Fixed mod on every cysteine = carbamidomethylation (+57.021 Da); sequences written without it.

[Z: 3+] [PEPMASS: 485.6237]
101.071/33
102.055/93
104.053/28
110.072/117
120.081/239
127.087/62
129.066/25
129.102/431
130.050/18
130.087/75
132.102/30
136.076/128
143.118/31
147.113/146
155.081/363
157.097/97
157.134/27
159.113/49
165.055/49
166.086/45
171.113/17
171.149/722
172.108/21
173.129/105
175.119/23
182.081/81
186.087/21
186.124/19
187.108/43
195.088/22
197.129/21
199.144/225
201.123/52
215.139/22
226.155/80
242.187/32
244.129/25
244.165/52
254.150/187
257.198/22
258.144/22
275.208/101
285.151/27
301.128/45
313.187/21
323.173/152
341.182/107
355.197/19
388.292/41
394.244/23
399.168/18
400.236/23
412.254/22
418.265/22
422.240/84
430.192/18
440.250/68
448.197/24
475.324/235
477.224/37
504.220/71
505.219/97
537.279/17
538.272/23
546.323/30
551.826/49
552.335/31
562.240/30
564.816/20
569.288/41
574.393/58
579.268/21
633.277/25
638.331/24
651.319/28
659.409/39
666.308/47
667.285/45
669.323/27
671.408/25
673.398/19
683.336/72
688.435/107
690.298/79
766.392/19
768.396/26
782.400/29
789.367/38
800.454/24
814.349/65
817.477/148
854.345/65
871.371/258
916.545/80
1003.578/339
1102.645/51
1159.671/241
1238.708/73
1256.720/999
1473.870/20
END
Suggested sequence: VVPGVSVENVSLKK
Confidence: 0.99
Molecular formula: C65H115N17O20
Calculated mass: 1453.8504 Da
Mass error: -0.8 ppm
Bonds covered: 12 of 13
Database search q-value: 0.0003
Taxon: Nematostella vectensis
Precursor neutral mass: 1453.849 Da
Order not shown by the fragments: none
Interpreted peaks: immonium E = 102.055; internal-PG-CO = 127.087; y1-H2O = 129.102; y1-NH3 = 130.087; y1 = 147.113; internal-PG = 155.081; internal-GV = 157.097; internal-VS-CO = 159.113; a2 = 171.149; internal-SL-CO = 173.129; internal-VS = 187.108; internal-VP = 197.129; b2 = 199.144; internal-SL = 201.123; internal-LK = 242.187; internal-GVS = 244.129; internal-VPG = 254.150; y2-H2O = 257.198; y2 = 275.208; internal-PGVS = 341.182; y3 = 388.292; y7-H2O^2+ = 400.236; internal-SVEN = 430.192; internal-PGVSV = 440.250; y4 = 475.324; y10^2+ = 551.826; internal-PGVSVE = 569.288; y5 = 574.393; y6-NH3 = 671.408; y6 = 688.435; y7-NH3 = 800.454; y7 = 817.477; y8 = 916.545; y9 = 1003.578; y10 = 1102.645; y11 = 1159.671; y12-H2O = 1238.708; y12 = 1256.720

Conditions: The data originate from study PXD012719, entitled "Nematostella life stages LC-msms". Sample source (organism): Nematostella vectensis. For digestion, trypsin was used. MS/MS acquired on Q Exactive. Peaks come from MaxQuant's processed lists, in which most multiply charged fragments are given as 1+.